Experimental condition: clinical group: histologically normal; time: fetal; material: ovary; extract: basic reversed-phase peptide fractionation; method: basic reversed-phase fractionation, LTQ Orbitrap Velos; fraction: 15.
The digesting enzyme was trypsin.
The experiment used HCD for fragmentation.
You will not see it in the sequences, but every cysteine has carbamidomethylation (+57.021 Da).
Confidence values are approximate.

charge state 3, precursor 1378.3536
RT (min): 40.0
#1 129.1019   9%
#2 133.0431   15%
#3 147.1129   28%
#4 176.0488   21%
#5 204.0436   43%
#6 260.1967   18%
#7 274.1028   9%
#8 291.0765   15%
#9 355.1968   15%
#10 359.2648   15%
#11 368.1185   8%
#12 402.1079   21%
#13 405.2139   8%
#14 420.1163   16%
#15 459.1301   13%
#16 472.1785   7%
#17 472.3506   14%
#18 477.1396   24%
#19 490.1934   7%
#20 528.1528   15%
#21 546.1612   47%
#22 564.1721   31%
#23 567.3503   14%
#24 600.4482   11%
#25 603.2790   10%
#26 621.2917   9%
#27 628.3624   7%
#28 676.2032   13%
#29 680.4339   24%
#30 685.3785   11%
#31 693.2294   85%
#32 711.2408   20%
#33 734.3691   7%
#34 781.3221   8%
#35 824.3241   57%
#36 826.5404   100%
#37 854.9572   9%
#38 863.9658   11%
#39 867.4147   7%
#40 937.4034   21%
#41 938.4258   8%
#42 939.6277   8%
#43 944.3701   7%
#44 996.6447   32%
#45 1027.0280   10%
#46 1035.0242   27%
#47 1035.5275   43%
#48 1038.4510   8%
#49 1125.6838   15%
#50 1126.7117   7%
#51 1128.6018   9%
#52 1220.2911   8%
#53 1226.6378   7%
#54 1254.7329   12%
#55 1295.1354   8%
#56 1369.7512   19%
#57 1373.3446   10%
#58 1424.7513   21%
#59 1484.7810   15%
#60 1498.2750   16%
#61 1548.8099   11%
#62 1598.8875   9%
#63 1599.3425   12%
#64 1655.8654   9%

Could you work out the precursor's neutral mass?
4132.039 Da, i.e. (m/z − 1.00728) × 3.

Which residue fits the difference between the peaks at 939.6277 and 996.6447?
It works out to 57.0170, which fits glycine (G) (residue mass 57.0215).

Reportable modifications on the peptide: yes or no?
The answer is yes: carbamylation on the N-terminus.

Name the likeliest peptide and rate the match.
1) (carb)-CSEGSFLLTTFPRPVTVEPMDQLDDEEGLPEKLVIK [99%]

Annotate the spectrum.
129.1019	y1-H2O
133.0431	immonium C(cam)
147.1129	y1
176.0488	a1
204.0436	b1
260.1967	y2
274.1028	int. SEG
291.0765	b2
355.1968	int. PEK
359.2648	y3
402.1079	b3-H2O
405.2139	int. GSFL
420.1163	b3
459.1301	b4-H2O
472.3506	y4
477.1396	b4
546.1612	b5-H2O
564.1721	b5
567.3503	int. PEKLV
600.4482	y5
680.4339	int. PEKLVI
685.3785	y12++
693.2294	b6-H2O
711.2408	b6
824.3241	b7
826.5404	y7
854.9572	y15-NH3++
937.4034	b8
939.6277	y8
996.6447	y9
1035.0242	y18++
1035.5275	y18++ iso1
1038.4510	b9
1125.6838	y10
1254.7329	y11
1369.7512	y12
1484.7810	y13